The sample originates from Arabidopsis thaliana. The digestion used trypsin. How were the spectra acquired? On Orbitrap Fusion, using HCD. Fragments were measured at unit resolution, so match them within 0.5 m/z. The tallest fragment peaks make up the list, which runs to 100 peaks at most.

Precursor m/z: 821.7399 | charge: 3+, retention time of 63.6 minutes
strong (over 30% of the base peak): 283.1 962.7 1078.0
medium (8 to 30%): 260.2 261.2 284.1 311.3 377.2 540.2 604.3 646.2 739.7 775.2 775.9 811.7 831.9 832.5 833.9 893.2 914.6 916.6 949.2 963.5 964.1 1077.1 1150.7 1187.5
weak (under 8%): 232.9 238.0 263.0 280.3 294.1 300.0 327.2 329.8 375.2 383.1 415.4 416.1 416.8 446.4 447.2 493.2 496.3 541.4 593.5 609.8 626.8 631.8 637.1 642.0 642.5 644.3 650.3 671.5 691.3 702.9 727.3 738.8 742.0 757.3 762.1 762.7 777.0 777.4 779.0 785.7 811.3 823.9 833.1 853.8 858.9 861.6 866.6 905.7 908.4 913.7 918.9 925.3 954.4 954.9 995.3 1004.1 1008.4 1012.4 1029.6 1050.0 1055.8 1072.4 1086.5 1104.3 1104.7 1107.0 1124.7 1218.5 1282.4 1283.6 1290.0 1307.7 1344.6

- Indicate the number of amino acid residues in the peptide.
  Its length is 21 residues.

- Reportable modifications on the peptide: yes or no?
  No, none to report.

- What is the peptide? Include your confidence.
  YFGGDPYNPSNQDRPIPVWIK - 0.99

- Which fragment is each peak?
  y16^2+ at 962.7, a2 at 283.1, y13^2+ at 775.9, y14^2+ at 832.5, b2 at 311.3, y19^2+ at 1077.1, b5 at 540.2, y2 at 260.2, y3 at 446.4, y5 at 642.5, b5 13C at 541.4

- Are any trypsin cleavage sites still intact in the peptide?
  The peptide contains none.

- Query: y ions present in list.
  y2, y3, y5, y13, y14, y16 and y19.

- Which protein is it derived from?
  Dienelactone hydrolase domain-containing protein (At3g23600, A0A654FBX6), residues 75 to 95 (not unique: other genes encoding it, 2).

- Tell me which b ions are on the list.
  b2 and b5.